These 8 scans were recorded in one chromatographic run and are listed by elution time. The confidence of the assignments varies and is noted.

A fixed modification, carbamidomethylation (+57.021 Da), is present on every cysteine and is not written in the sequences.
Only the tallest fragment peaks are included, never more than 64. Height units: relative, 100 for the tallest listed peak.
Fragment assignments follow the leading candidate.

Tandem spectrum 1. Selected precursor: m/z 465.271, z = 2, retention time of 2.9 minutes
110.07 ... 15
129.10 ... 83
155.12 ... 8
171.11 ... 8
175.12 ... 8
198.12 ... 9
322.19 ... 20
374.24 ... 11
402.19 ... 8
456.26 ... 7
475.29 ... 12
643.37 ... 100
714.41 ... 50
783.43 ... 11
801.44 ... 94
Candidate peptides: unassigned
Observed mass: 928.527 Da

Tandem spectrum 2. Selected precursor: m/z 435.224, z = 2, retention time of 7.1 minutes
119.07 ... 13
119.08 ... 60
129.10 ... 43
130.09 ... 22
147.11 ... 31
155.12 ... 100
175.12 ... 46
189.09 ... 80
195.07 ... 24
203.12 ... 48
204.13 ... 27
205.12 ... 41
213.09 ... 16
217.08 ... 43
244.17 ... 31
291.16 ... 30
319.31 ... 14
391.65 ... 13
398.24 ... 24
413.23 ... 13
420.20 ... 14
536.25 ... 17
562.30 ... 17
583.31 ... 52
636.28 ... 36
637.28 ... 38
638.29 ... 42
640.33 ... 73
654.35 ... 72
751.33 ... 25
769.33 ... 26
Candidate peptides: unassigned
Observed mass: 868.433 Da

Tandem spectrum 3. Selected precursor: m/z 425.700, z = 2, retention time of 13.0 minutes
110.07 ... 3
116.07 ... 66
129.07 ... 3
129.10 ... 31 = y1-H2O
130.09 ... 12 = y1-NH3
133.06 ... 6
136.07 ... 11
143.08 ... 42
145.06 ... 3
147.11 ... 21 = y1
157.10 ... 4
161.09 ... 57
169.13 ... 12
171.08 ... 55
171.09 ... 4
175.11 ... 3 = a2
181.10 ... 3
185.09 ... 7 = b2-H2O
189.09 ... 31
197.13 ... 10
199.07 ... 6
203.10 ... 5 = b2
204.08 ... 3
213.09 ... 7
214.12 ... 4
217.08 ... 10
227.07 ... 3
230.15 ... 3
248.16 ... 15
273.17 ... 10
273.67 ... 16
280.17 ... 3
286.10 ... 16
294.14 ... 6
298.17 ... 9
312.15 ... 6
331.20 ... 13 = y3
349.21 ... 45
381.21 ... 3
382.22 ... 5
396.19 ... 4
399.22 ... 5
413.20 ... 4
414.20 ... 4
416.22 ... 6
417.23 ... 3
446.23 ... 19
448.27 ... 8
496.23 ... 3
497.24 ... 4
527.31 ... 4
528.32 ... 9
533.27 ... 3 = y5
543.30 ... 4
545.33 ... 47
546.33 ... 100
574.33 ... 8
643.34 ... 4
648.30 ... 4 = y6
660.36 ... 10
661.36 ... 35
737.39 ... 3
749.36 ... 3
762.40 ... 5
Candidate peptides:
#1 TTDMAPSK | 0.75
Observed mass: 849.385 Da
Probable second peptide in the scan: STDPVTTK, 2+, precursor 424.72. Ions: b2 189.09, y2 248.16, y3 349.21, y4 448.27, y5 545.33, y6 660.36

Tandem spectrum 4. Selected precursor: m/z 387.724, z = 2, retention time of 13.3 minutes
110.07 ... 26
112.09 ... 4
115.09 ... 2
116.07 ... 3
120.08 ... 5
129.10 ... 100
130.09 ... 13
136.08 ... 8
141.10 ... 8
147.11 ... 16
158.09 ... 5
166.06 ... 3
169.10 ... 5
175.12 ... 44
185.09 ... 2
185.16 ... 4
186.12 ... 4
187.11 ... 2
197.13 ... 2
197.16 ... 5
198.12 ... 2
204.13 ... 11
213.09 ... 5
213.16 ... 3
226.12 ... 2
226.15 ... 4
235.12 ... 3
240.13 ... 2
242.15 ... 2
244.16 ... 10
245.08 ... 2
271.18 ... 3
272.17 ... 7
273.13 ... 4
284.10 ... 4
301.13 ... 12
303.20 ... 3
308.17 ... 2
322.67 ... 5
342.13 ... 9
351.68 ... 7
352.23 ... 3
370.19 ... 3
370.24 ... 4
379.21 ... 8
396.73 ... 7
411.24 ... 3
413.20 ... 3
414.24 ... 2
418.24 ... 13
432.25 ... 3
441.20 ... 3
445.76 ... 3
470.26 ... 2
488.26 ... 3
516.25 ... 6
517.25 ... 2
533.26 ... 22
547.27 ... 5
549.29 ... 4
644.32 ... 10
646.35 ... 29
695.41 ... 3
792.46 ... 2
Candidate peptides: unknown
Observed mass: 773.433 Da

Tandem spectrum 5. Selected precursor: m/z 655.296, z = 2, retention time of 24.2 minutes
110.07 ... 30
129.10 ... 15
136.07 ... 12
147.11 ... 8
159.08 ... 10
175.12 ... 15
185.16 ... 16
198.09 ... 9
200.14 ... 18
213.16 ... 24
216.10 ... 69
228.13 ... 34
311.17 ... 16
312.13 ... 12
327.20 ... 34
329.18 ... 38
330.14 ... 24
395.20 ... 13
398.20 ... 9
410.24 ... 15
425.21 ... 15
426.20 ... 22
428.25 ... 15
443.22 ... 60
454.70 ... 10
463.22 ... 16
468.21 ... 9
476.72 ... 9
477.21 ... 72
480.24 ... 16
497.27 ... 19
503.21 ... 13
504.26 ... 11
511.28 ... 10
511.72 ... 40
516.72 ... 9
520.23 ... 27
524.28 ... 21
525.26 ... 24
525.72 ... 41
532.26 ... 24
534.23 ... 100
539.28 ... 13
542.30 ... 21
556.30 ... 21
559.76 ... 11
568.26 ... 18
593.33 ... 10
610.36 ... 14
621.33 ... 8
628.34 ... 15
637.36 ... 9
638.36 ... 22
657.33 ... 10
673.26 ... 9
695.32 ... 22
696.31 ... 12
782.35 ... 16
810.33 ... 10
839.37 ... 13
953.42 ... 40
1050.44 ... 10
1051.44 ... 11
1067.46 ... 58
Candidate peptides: not identified
Observed mass: 1308.577 Da

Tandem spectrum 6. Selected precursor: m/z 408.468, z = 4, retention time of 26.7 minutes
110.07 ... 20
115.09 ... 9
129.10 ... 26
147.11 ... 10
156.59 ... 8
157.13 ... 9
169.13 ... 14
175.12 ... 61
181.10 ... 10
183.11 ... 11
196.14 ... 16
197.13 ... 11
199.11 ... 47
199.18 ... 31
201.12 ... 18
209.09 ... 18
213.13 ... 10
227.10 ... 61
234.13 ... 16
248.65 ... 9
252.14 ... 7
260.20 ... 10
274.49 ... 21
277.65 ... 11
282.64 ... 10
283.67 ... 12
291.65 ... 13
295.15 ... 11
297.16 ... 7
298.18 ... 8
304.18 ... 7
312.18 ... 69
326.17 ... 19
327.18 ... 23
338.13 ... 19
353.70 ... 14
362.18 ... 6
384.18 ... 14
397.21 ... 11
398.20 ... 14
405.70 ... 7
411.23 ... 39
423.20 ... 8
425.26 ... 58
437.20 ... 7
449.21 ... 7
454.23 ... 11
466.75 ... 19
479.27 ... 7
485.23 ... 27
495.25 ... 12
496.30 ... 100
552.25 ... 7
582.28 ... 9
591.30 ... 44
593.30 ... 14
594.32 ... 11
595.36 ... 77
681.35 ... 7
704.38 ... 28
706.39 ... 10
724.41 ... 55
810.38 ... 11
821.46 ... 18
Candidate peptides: unidentified
Observed mass: 1629.843 Da

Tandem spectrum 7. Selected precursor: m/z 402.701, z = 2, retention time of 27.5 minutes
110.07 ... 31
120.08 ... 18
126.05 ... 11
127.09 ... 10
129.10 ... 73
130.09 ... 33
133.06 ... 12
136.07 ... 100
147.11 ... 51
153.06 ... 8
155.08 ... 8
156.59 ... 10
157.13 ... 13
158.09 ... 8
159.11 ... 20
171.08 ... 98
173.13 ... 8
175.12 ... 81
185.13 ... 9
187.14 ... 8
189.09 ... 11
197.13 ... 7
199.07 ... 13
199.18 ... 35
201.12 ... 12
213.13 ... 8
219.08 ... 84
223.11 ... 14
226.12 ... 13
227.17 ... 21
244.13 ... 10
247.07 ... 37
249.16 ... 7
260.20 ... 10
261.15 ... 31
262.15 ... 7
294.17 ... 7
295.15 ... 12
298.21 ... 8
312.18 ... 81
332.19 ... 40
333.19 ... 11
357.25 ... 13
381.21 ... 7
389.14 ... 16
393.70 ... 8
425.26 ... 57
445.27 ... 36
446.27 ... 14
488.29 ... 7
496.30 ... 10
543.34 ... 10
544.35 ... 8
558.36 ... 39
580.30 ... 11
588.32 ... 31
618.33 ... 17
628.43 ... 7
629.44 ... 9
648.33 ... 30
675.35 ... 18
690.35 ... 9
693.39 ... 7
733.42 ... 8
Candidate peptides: no reliable match
Observed mass: 803.387 Da

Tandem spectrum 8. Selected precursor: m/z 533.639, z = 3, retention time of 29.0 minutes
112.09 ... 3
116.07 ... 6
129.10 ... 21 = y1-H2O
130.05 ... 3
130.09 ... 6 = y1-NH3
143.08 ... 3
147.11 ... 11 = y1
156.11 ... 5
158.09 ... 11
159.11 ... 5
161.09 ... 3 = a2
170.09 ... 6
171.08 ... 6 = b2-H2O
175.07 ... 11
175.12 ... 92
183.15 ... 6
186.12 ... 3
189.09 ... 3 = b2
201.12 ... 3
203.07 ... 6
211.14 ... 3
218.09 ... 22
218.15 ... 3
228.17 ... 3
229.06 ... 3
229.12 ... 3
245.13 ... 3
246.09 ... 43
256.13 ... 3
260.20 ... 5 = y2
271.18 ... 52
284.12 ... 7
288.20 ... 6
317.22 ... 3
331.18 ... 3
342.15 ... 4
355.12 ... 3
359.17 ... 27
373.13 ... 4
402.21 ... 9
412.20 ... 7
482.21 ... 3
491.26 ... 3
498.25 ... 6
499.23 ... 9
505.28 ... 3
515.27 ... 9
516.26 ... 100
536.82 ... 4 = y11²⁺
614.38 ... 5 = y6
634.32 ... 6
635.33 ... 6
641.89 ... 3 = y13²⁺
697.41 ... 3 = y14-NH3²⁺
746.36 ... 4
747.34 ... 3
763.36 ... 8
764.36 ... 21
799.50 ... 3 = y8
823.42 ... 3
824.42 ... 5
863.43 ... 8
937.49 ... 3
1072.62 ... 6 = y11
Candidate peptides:
#1 STQPISSVGKPASVIK | 0.90
Backbone bonds with an ion: 7 of 15
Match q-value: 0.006
Species: Homo sapiens
Observed mass: 1597.895 Da

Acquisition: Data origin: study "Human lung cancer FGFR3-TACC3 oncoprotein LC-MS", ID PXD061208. In terms of species, the sample is from Homo sapiens. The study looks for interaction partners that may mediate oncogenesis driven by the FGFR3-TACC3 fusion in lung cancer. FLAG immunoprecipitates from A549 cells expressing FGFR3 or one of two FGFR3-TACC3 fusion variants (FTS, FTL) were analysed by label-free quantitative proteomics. RIPA lysis, anti-FLAG M2 bead immunoprecipitation, FASP trypsin digestion; nanoLC (C18, 60 min gradient) on Orbitrap Exploris 480 with FAIMS (-40/-60 V), DDA HCD, label-free. Experimental condition: strain: A549; material: cell lysate immunoprecipitate; genotype: FGFR3 overexpression; extract: anti-FLAG immunoprecipitation. Proteolytic enzyme: trypsin. Instrument: Orbitrap Exploris 480, HCD.